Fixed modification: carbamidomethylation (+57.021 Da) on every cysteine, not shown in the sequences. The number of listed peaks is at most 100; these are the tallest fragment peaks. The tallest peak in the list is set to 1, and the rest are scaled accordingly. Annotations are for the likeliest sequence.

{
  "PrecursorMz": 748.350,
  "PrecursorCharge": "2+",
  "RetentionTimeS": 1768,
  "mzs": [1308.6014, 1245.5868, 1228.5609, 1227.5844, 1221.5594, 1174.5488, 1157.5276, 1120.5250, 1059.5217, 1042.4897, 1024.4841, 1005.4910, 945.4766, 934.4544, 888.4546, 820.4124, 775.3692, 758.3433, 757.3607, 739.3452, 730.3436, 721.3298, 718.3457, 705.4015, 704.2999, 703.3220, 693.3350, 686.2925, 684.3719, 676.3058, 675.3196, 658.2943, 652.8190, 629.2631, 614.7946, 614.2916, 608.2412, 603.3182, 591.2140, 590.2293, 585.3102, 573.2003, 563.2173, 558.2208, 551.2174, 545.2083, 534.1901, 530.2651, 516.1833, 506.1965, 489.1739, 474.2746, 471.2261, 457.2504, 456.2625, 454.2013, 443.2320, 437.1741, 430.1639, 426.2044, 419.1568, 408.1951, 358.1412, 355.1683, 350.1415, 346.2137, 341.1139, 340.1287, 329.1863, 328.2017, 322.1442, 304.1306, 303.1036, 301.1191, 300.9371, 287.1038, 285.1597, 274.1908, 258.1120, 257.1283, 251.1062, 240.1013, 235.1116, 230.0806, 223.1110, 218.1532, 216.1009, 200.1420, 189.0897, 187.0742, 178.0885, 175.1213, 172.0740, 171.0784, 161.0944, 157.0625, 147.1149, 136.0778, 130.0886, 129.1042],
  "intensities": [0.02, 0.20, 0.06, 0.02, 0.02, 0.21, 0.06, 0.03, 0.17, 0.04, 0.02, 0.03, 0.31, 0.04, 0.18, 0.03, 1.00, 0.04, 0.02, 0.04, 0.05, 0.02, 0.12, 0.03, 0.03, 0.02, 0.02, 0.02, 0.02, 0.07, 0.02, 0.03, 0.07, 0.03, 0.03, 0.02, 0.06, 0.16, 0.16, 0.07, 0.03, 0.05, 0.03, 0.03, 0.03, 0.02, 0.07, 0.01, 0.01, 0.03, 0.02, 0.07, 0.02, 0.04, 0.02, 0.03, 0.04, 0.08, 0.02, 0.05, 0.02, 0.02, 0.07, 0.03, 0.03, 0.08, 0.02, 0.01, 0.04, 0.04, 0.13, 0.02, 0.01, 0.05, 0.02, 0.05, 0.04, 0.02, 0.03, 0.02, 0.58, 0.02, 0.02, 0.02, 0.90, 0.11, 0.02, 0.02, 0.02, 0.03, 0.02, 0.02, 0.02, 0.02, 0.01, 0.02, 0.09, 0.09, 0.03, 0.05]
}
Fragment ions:
mz,ion
147.11,y1 +K
218.15,y2 +A
346.21,y3 +Q
474.27,y4 +Q
603.32,y5 +E
718.35,y6 +D
775.37,y7 +G
888.45,y8 +I
945.48,y9 +G
1059.52,y10 +N
530.27,y10++
1174.55,y11 +D
1245.59,y12 +A
251.11,b2 +SY
322.14,b3 +A
437.17,b4 +D
551.22,b5 +N
608.24,b6 +G
721.33,b7 +I
129.10,y1-H2O
130.09,y1-NH3
200.14,y2-H2O
328.20,y3-H2O
329.19,y3-NH3
456.26,y4-H2O
457.25,y4-NH3
585.31,y5-H2O
757.36,y7-H2O
758.34,y7-NH3
1042.49,y10-NH3
1157.53,y11-NH3
1227.58,y12-H2O
1228.56,y12-NH3
614.29,y12-H2O++
304.13,b3-H2O
534.19,b5-NH3
590.23,b6-H2O
591.21,b6-NH3
704.30,b7-NH3
223.11,a2
693.34,a7
739.35,prec-H2O++
172.07,internal-NG
187.07,internal-AD
230.08,internal-DN
235.11,internal-YA
240.10,internal-EQ-H2O
257.13,internal-QQ
258.11,internal-EQ
285.16,internal-NGI
287.10,internal-DNG
301.12,internal-ADN
350.14,internal-YAD
358.14,internal-ADNG
430.16,internal-GDEQ
136.08,Y immonium
614.79,y12-H2O++ M+1
Ranked matches:
#1 SYADNGIGDEQQAK [very strong, 99%]
Modifications: none; Formula: C61H94N18O26; Calculated monoisotopic mass: 1494.6587 Da; Explained intensity: 84%; Cleavages seen: 12 of 13; Source protein: Ribonuclease R (rnr, A0A5F0MHQ2); Residues: 587-600; Species: Carnobacterium divergens; Observed mass: 1494.685 Da; Residues the ladder does not order: S1-Y2

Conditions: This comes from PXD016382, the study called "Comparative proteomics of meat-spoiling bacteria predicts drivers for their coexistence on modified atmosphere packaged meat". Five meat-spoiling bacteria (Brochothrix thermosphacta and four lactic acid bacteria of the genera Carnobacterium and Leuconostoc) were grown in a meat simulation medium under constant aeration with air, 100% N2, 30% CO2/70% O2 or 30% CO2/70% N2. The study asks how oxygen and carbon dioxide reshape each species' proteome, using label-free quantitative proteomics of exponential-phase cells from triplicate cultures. For digestion, trypsin was used. Run on Q Exactive HF-X, fragmented with HCD.